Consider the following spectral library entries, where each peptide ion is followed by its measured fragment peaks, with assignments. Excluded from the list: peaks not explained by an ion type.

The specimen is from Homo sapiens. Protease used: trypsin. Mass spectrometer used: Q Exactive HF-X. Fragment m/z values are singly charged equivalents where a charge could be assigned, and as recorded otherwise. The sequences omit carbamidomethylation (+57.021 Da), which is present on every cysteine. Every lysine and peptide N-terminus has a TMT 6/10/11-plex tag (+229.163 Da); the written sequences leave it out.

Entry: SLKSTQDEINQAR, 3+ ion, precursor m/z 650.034
158.093 (25) y1-NH3
175.119 (188) y1
230.171 (138) cleaved tag
317.203 (21) b1
601.343 (28) y5
730.385 (67) y6
787.546 (22) b3
845.411 (20) y7
1103.686 (21) b6
1161.551 (31) y10
1218.712 (141) b7
1319.759 (22) a8
1347.755 (133) b8
1460.838 (28) b9
1574.882 (53) b10
1948.093 (999) precursor
Confidence in the match: 99%

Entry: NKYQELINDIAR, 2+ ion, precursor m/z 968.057
112.087 (17) imm. R-NH3
158.093 (24) y1-NH3
175.119 (190) y1
229.130 (17) y2-NH3
230.170 (167) cleaved tag
246.156 (22) y2
344.213 (24) b1
359.240 (208) y3
701.471 (30) b2
814.478 (38) y7
864.535 (24) b3
992.595 (41) b4
1071.579 (17) y9
1093.640 (23) a5
1121.637 (126) b5
1206.727 (23) a6
1234.721 (71) b6
1347.807 (53) b7
1461.849 (30) b8
1559.854 (34) b9-NH3
1576.875 (293) b9
1591.903 (33) y11
1935.109 (999) precursor
Confidence in the match: 99%

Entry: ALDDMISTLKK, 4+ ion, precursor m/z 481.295
104.053 (120) imm. M
230.170 (197) cleaved tag
273.212 (24) a1
301.207 (67) b1
376.275 (144) y1
414.291 (42) b2
529.318 (124) b3
644.346 (919) b4
659.430 (23) internal-STLK
733.533 (136) y2
747.391 (44) a5
775.386 (289) b5
846.617 (161) y3
947.665 (206) y4
1016.687 (47) y5-H2O
1034.698 (999) y5
1147.784 (177) y6
Confidence in the match: 99%

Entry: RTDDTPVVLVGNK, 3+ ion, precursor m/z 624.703
185.165 (67) internal-VL-CO
213.160 (49) internal-VL
230.170 (434) cleaved tag
376.276 (205) y1
400.709 (36) b5-H2O^2
409.714 (45) b5^2
490.319 (124) y2
547.341 (728) y3
602.346 (130) b3
646.410 (395) y4
717.373 (420) b4
759.495 (215) y5
858.561 (68) y6
897.464 (80) b6-H2O
915.473 (227) b6
986.550 (100) a7
1014.543 (999) b7
1085.618 (155) a8
1113.612 (709) b8
1198.701 (54) a9
1226.696 (198) b9
Confidence in the match: 99%

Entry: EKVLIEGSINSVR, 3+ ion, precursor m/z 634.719
158.092 (23) y1-NH3
175.119 (130) y1
230.170 (91) cleaved tag
359.212 (28) b1
458.235 (14) y4-NH3
475.262 (14) y4
688.475 (31) a2
716.470 (67) b2
732.399 (98) y7
787.543 (108) a3
815.538 (124) b3
861.442 (94) y8
900.627 (74) a4
928.622 (205) b4
974.526 (78) y9
1013.713 (23) a5
1041.707 (98) b5
1087.610 (56) y10
1170.750 (79) b6
1186.679 (27) y11
1227.771 (54) b7
1286.808 (37) a8
1296.794 (53) b8-H2O
1314.803 (157) b8
1409.877 (30) b9-H2O
1427.886 (26) b9
1541.926 (85) b10
1610.953 (23) b11-H2O
1628.963 (18) b11
1902.142 (999) precursor
Confidence in the match: 99%

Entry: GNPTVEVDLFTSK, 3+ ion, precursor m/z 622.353
102.055 (109) imm. E
120.081 (353) imm. F
183.113 (58) internal-TV-H2O
201.123 (115) internal-TV
211.108 (92) internal-VE-H2O
215.103 (47) internal-VD
221.128 (49) internal-FT-CO
229.118 (154) internal-VE
230.170 (200) cleaved tag
249.123 (41) internal-FT
326.135 (164) internal-EVD-H2O
344.145 (109) internal-EVD
376.276 (398) y1
401.234 (370) b2
463.308 (645) y2
546.345 (49) y3-H2O
564.356 (920) y3
571.340 (138) a4
581.325 (999) b4-H2O
599.335 (583) b4
670.409 (119) a5
680.393 (542) b5-H2O
693.414 (147) y4-H2O
698.404 (637) b5
711.424 (569) y4
799.452 (61) a6
809.435 (62) b6-H2O
824.509 (92) y5
827.447 (785) b6
926.516 (66) b7
939.535 (120) y6
1041.542 (763) b8
1154.625 (64) b9
Confidence in the match: 99%